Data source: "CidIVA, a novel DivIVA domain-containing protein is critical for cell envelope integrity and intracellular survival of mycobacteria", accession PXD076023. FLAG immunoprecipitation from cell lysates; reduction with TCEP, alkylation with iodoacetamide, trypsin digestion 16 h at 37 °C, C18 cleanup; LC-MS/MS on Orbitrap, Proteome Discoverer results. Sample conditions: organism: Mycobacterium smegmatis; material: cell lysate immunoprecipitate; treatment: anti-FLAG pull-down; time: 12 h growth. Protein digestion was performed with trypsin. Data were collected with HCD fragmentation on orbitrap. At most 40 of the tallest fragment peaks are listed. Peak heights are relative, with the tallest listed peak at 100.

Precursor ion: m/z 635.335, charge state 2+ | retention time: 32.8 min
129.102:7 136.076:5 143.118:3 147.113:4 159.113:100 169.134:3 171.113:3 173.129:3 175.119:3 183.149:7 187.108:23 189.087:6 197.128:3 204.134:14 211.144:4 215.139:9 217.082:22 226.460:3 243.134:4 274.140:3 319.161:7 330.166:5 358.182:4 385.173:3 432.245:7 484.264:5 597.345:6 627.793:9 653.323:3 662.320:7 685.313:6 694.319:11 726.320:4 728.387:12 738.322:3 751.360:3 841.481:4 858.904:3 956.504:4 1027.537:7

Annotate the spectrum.
y1 +R = 175.119, y4 +THA = 484.264, y5 +L = 597.345, y6 +M = 728.387, y7 +I = 841.481, y8 +D = 956.504, y9 +A = 1027.537, b2 +EL = 243.134, a2 = 215.139

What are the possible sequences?
ELADIMLTHAR [firm]

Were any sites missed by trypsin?
None.